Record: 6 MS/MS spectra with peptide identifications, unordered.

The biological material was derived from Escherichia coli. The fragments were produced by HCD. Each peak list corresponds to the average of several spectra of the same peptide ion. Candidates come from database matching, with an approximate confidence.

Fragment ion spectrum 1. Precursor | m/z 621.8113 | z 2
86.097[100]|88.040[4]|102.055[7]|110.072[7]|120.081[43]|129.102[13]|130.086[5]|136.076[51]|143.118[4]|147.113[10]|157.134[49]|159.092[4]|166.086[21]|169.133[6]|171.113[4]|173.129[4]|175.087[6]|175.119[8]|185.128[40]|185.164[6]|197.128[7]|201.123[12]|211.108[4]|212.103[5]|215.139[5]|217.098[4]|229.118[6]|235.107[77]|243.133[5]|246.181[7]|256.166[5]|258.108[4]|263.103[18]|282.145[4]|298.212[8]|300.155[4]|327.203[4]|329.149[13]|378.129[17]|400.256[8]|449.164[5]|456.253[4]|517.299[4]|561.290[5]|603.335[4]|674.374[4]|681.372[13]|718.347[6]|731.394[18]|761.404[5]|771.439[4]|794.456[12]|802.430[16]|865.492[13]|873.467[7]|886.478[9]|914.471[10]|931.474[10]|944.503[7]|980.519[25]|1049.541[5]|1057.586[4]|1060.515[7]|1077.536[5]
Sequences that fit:
- DFDAIRPVYF (confidence 0.99)
Chemical formula: C60H83N13O16 | Explained intensity: 70% | Bond coverage: 7 of 9 | Stretches of unproven order: D1-F2, P7-V8
Peak annotations: 86.097 imm(L/I); 88.040 a1; 120.081 imm(F); 136.076 imm(Y); 157.134 int. AI-CO; 166.086 y1; 169.133 int. PV-CO; 185.128 int. AI; 197.128 int. PV; 235.107 a2; 263.103 b2; 300.155 int. DAI; 329.149 y2; 378.129 b3; 449.164 b4; 456.253 int. DAIR; 681.372 y5; 718.347 b6; 794.456 y6; 865.492 y7; 886.478 a8; 914.471 b8; 980.519 y8; 1049.541 a9; 1060.515 b9-NH3; 1077.536 b9

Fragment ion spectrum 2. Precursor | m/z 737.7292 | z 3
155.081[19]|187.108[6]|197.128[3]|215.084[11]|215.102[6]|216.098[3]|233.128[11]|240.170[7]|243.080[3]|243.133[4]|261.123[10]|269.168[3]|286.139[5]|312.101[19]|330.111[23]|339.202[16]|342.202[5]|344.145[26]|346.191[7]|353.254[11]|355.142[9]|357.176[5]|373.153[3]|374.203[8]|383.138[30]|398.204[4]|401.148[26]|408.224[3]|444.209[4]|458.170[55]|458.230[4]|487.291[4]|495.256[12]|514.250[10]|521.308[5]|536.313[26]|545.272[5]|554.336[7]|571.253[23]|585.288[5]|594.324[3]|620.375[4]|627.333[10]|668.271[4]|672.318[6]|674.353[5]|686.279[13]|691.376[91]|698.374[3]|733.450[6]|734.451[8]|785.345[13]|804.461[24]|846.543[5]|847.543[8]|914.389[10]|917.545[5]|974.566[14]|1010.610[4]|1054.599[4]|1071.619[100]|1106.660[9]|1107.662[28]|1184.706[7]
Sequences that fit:
- C(+39.99)VSAGIDVEIIPGILPVSNFK (confidence 0.99)
Explained intensity: 75% | Bond coverage: 17 of 20 | Protein match: 5,10-methylenetetrahydrofolate reductase (metF, P0AEZ1) | Position in protein: 198-218 | Protein's organism: Escherichia coli | Stretches of unproven order: C1-V2, N19-K21
Peak annotations: 155.081 int. PG; 187.108 int. VS; 197.128 int. PV; 215.084 a2; 215.102 int. DV; 216.098 int. SAG; 243.080 b2; 243.133 int. EI; 286.139 int. GID; 312.101 b3-H2O; 330.111 b3; 342.202 int. VEI; 344.145 int. DVE; 346.191 y6 2+; 357.176 int. AGID; 373.153 a4; 383.138 b4-H2O; 398.204 int. PVSN; 401.148 b4; 408.224 y3; 458.170 b5; 495.256 y4; 536.313 y10 2+; 545.272 int. PVSNF; 571.253 b6; 594.324 y5; 668.271 b7-H2O; 674.353 y6-NH3; 686.279 b7; 691.376 y6; 785.345 b8; 804.461 y7; 914.389 b9; 917.545 y8; 974.566 y9; 1054.599 y10-NH3; 1071.619 y10; 1184.706 y11

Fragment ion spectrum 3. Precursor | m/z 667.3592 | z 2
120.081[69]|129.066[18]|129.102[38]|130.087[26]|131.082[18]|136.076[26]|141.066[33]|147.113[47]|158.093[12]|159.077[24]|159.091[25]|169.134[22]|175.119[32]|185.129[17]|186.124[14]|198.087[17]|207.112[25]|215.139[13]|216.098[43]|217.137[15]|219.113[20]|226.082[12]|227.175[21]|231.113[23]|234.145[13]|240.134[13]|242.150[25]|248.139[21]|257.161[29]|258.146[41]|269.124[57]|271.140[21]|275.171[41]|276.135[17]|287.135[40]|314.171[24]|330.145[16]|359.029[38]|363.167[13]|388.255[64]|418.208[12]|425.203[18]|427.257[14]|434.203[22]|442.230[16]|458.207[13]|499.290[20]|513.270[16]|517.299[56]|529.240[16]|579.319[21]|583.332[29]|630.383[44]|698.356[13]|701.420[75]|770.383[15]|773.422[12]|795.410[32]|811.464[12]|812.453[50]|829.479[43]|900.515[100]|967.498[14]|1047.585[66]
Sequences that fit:
- ASQFAQALELQK (confidence 0.99)
Chemical formula: C59H96N16O19 | Explained intensity: 72% | Bond coverage: 10 of 11 | Protein match: 1-deoxyxylulose-5-phosphate synthase YajO (yajO, P77735) | Position in protein: 161-172 | Protein's organism: Escherichia coli | Stretches of unproven order: A1-S2
Peak annotations: 120.081 imm(F); 129.102 y1-H2O; 130.087 y1-NH3; 131.082 a2; 141.066 b2-H2O; 147.113 y1; 159.077 b2; 185.129 int. AL; 198.087 int. SQ-H2O; 216.098 int. SQ; 219.113 int. FA; 242.150 int. LQ; 248.139 int. QF-CO; 257.161 y2-H2O; 258.146 y2-NH3; 269.124 b3-H2O; 271.140 int. AQA; 275.171 y2; 276.135 int. QF; 287.135 b3; 314.171 int. ALE; 363.167 int. SQF; 388.255 y3; 418.208 int. FAQA; 427.257 int. ALEL; 434.203 b4; 442.230 int. QALE; 499.290 y4-H2O; 517.299 y4; 579.319 y10-H2O 2+; 630.383 y5; 701.420 y6; 811.464 y7-H2O; 812.453 y7-NH3; 829.479 y7; 900.515 y8; 1047.585 y9

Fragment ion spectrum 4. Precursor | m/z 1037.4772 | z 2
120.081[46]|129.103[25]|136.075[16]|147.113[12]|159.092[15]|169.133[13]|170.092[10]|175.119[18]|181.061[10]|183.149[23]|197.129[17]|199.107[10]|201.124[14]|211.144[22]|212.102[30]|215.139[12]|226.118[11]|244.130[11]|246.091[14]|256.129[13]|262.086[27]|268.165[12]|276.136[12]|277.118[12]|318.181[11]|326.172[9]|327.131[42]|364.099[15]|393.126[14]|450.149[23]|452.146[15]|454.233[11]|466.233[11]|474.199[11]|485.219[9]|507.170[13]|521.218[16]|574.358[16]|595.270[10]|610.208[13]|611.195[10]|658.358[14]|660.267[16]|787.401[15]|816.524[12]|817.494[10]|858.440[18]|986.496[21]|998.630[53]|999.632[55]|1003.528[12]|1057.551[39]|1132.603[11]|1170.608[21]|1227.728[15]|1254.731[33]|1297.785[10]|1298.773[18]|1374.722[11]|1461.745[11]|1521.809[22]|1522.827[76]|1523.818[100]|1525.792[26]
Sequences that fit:
- DDSN(+0.98)GWDLLAQAEAALNNR (confidence 0.90)
Chemical formula: C86H132N26O34 | Explained intensity: 13% | Bond coverage: 7 of 18 | Protein match: Beta-barrel assembly-enhancing protease (bepA, P66948) | Position in protein: 408-426 | Protein's organism: Escherichia coli | Stretches of unproven order: D1-L8, A14-N18
Peak annotations: 159.092 imm(W); 175.119 y1; 658.358 y6; 787.401 y7; 858.440 y8; 986.496 y9; 1057.551 y10; 1170.608 y11

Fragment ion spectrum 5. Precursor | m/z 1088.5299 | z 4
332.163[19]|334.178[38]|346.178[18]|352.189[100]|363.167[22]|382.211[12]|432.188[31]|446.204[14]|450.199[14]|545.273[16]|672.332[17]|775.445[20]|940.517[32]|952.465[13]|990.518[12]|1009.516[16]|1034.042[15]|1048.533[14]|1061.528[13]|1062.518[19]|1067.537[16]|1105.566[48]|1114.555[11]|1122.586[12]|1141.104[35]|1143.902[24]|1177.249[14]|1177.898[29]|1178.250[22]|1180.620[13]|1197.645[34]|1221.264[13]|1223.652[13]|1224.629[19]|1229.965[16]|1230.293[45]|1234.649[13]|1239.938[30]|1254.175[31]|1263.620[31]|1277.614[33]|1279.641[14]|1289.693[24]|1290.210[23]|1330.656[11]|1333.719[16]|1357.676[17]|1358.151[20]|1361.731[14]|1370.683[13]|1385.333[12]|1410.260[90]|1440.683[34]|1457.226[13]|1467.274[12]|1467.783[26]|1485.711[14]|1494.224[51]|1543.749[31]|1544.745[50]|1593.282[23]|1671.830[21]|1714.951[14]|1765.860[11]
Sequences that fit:
- AQYSIAGMTSGVVVGTDHAAEAITGFFTKYGDGGTDINPLYR (confidence 0.90)
Chemical formula: C193H292N50O63S | Explained intensity: 31% | Bond coverage: 15 of 41 | Protein match: NH(3)-dependent NAD(+) synthetase (nadE, P18843) | Position in protein: 145-186 | Protein's organism: Escherichia coli | Stretches of unproven order: A1-Y3, G7-M8, T9-S10, G11-V12, G15-D17, H18-I23, T24-K29, G31-D32, G33-D36, I37-R42
Peak annotations: 363.167 b3; 432.188 b4-H2O; 450.199 b4; 545.273 b5-H2O; 775.445 y6; 1061.528 y19 2+; 1062.518 y30 3+; 1105.566 y10; 1114.555 y32 3+; 1177.249 y34 3+; 1239.938 y36 3+; 1263.620 y37 3+; 1277.614 y12; 1357.676 y25 2+; 1440.683 y13; 1485.711 y28-NH3 2+; 1494.224 y28 2+; 1543.749 y29 2+; 1593.282 y30 2+

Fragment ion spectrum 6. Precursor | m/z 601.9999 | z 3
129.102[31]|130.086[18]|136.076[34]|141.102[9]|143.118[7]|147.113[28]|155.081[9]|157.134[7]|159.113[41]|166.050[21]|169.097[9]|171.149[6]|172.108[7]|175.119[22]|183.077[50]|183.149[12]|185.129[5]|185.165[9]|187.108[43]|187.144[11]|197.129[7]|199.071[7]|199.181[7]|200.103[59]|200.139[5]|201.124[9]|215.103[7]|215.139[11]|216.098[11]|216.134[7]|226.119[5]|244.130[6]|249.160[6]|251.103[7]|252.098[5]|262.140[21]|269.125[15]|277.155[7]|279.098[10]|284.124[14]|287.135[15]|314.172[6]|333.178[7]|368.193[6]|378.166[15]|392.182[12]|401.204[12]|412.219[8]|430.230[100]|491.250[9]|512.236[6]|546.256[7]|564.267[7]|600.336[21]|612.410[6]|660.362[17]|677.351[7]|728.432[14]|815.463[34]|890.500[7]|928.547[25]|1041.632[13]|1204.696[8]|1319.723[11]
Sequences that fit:
- AQSVVDYLISKGIPADK (confidence 0.99)
Chemical formula: C81H134N20O26 | Explained intensity: 79% | Bond coverage: 12 of 16 | Protein match: Outer membrane protein A (ompA, P0A910) | Position in protein: 278-294 | Protein's organism: Escherichia coli | Stretches of unproven order: A1-Q2, D6-Y7, G12-I13
Peak annotations: 129.102 y1-H2O; 130.086 y1-NH3; 136.076 imm(Y); 141.102 int. PA-CO; 147.113 y1; 159.113 int. SV-CO; 169.097 int. PA; 172.108 a2; 183.077 b2-NH3; 187.108 int. SV; 200.103 b2; 201.124 int. IS; 215.103 int. VD; 216.098 int. QS; 216.134 int. SK; 244.130 y2-H2O; 249.160 int. YL-CO; 251.103 int. DY-CO; 262.140 y2; 269.125 b3-H2O; 277.155 int. YL; 279.098 int. DY; 284.124 int. PAD; 287.135 b3; 314.172 int. VVD; 333.178 y3; 368.193 b4-H2O; 378.166 int. VDY; 392.182 int. DYL; 401.204 int. SVVD; 412.219 y4-H2O; 430.230 y4; 491.250 int. VDYL; 600.336 y6; 660.362 y12 2+; 728.432 y7; 815.463 y8; 928.547 y9; 1041.632 y10; 1319.723 y12